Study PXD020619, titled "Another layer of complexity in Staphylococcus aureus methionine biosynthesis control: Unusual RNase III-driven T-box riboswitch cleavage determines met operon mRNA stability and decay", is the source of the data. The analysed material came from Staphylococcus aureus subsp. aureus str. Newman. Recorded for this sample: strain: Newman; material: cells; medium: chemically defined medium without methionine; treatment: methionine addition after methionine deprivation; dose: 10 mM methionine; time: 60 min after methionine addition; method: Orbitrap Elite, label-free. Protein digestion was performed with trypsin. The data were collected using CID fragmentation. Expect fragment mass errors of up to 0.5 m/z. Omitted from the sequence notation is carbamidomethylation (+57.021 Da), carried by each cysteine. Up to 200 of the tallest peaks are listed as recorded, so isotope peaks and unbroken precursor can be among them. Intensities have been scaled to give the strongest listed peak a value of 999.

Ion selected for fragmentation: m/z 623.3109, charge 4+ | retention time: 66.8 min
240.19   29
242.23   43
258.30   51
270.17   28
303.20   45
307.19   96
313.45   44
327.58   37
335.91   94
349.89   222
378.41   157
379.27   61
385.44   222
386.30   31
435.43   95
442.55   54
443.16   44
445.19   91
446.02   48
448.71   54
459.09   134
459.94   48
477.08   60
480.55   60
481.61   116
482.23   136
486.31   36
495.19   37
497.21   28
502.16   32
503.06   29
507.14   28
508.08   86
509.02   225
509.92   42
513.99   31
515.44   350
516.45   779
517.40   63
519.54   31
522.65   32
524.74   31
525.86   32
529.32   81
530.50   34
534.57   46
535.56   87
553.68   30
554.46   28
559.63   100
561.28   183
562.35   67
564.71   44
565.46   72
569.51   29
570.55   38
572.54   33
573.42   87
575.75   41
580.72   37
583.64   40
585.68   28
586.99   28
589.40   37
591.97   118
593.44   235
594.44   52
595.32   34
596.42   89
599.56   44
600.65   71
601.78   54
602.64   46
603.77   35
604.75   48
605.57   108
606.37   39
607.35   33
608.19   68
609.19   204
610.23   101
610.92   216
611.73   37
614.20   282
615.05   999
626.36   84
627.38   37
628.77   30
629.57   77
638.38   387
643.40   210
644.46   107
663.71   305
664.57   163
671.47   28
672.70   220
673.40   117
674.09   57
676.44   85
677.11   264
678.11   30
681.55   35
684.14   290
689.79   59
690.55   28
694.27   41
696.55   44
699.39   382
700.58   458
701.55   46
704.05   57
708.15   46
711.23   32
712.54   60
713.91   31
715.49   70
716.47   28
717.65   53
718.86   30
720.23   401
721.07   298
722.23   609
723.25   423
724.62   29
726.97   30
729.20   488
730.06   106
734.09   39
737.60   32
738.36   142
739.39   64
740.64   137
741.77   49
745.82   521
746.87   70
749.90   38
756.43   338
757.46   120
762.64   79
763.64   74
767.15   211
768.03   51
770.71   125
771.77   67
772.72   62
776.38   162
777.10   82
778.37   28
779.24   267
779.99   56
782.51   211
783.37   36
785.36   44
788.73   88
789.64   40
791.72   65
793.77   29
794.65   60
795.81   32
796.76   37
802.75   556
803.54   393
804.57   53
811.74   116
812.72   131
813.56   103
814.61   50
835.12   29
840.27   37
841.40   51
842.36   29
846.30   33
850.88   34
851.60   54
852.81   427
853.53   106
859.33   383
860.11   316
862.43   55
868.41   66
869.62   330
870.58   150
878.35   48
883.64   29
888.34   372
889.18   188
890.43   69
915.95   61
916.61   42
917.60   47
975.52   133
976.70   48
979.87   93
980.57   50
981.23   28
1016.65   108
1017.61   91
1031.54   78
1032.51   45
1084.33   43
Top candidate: QQGQHHAFNPESIFLLQHACK [99%]
Modified residues: only the fixed ones
Theoretical neutral mass: 2489.2022 Da
Precursor error: +4.9 ppm
Share of listed intensity explained: 22%
Bonds covered: 14 of 20
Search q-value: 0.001
Protein match: Glutamate synthase, large subunit (gltB, A0A0H3KEH4)
Location: 781-801
Marked peaks: y2 (307.19), y3 (378.41), y8++ (509.02), y4 (515.44), b5-H2O (561.28), b10++ (573.42), y10++ (609.19), y5-NH3 (626.36), y5-NH3 iso1 (627.38), y5 (643.40), y5 iso1 (644.46), y12++ (722.23), y19+++ (745.82), y6 (756.43), y6 iso1 (757.46), y13++ (779.24), b14++ (811.74), y14++ (852.81), y7 (869.62), y7 iso1 (870.58), y15++ (888.34), y8 (1016.65)